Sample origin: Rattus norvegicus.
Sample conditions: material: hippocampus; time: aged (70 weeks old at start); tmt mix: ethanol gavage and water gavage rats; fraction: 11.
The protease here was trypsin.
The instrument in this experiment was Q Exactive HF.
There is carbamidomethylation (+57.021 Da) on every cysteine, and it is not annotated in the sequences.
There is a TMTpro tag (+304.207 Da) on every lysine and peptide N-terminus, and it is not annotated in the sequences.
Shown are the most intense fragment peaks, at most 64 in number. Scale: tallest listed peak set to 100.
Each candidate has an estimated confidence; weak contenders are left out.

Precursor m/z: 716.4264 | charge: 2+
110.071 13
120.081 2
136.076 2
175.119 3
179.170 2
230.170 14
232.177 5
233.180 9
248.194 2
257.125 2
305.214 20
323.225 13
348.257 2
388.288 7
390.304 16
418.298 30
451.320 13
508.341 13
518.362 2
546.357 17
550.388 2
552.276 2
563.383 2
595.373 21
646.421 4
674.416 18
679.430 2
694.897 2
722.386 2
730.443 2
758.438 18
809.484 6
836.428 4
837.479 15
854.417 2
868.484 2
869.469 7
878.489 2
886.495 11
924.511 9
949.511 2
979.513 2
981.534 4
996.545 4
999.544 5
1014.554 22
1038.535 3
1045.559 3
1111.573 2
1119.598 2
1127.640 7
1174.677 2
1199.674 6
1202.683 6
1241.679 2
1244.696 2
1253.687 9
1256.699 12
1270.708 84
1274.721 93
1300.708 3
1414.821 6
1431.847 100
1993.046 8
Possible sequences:
1) IQQYSGK (99%)
Modified residues: only the fixed ones; Molecular formula: C52[13C]14H108N12[15N]4O18; Theoretical neutral mass: 1430.8379 Da; Precursor error: +0.3 ppm; Bonds covered: 6 of 6
Marked peaks: y1 = 451.320, y2 = 508.341, y3 = 595.373, y4 = 758.438, y5 = 886.495, y6 = 1014.554, b1 = 418.298, b2 = 546.357, b3 = 674.416, b4 = 837.479, b5 = 924.511, b6 = 981.534, y5-H2O = 868.484, y5-NH3 = 869.469, y6-H2O = 996.545, a1 = 390.304, a2 = 518.362, a3 = 646.421, a4 = 809.484, precursor = 1431.847, Imm-Y = 136.076, intact tag = 305.214